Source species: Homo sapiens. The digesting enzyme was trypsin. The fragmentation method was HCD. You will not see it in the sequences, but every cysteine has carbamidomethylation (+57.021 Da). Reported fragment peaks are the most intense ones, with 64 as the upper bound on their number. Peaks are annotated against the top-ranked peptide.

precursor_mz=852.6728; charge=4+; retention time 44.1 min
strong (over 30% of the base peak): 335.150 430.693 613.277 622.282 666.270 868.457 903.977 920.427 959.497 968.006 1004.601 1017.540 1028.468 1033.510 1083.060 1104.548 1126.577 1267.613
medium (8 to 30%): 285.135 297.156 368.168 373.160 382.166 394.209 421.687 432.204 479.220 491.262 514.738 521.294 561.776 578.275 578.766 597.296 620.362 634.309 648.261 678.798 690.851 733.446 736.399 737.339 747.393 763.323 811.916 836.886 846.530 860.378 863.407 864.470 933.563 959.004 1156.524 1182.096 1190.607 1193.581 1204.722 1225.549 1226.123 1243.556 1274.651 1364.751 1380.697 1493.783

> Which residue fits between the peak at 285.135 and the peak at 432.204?
The spacing of 147.069 matches phenylalanine (F), whose residue mass is 147.068.

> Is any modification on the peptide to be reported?
Yes, record oxidation on M4.

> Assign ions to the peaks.
335.150 -> y2+ | 578.275 -> y4+ | 863.407 -> y7+ | 920.427 -> y8+ | 1033.510 -> y9+ | 1104.548 -> y10+ | 1267.613 -> y11+ | 634.309 -> y11++ | 1380.697 -> y12+ | 690.851 -> y12++ | 1493.783 -> y13+ | 747.393 -> y13++ | 811.916 -> y14++ | 868.457 -> y15++ | 903.977 -> y16++ | 968.006 -> y17++ | 1017.540 -> y18++ | 1083.060 -> y19++ | 1126.577 -> y20++ | 1190.607 -> y21++ | 1226.123 -> y22++ | 1274.651 -> y23++ | 285.135 -> b2+ | 432.204 -> b3+ | 666.270 -> b5+ | 763.323 -> b6+ | 382.166 -> b6++ | 860.378 -> b7+ | 430.693 -> b7++ | 479.220 -> b8++ | 1028.468 -> b9+ | 514.738 -> b9++ | 1156.524 -> b10+ | 578.766 -> b10++ | 1243.556 -> b11+ | 622.282 -> b11++ | 737.339 -> b13++ | 836.886 -> b15++ | 959.004 -> y17-H2O++ | 959.497 -> y17-NH3++ | 1182.096 -> y21-NH3++ | 648.261 -> b5-H2O+ | 373.160 -> b6-H2O++ | 421.687 -> b7-H2O++ | 1225.549 -> b11-H2O+ | 613.277 -> b11-H2O++ | 678.798 -> b12-H2O++ | 297.156 -> internal-PAQ | 394.209 -> internal-PPAQ | 491.262 -> internal-PPPAQ

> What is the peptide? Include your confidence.
1. FHFM(+15.99)SPPPAQSMVQALELLYALGGLDKDCR: 0.99

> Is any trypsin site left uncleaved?
n = 1; after K27.

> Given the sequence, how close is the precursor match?
Calculated m/z 852.6701 implies an error of +3.2 ppm.